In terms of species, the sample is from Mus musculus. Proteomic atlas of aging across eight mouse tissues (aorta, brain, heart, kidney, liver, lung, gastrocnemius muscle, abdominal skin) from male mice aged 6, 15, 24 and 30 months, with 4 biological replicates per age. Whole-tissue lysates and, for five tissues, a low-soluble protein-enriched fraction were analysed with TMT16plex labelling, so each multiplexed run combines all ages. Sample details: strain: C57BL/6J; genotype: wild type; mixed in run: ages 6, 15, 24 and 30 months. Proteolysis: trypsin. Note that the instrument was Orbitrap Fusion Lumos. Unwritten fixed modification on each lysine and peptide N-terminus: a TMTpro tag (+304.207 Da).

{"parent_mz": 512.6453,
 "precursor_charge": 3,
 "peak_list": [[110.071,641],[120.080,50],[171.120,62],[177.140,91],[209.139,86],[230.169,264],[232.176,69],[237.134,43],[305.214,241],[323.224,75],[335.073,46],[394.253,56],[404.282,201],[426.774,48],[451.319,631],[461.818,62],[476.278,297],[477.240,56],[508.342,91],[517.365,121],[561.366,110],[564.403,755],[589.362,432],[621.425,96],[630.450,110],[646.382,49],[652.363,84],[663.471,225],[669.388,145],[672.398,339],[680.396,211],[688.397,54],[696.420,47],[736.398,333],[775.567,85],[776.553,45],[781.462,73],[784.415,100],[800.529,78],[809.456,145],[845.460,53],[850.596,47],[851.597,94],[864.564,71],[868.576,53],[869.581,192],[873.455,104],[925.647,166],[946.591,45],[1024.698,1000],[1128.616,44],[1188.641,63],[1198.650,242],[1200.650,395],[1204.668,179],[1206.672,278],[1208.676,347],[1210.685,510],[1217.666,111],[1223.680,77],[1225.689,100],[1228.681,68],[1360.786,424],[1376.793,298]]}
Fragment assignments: y1 = 451.319, y2 = 564.403, y3 = 663.471, y4 = 800.529, b2 = 476.278, b3 = 589.362, b4 = 736.398, b5 = 873.455, b4-CH4SO = 672.398, b5-CH4SO = 809.456, a3 = 561.366, a5 = 845.460, imm. H = 110.071, cleaved tag = 305.214
Hits:
1. GNLM(+15.99)HVLK (very strong, 99%)
Modifications: oxidation on M4
Elemental formula: C56[13C]14H120N14[15N]4O17S
Intensity explained: 37%
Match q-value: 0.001
Protein match: Receptor-interacting serine/threonine-protein kinase 1 (Ripk1, Q60855)
Precursor neutral mass: 1534.914 Da
Residues the ladder does not order: G1-N2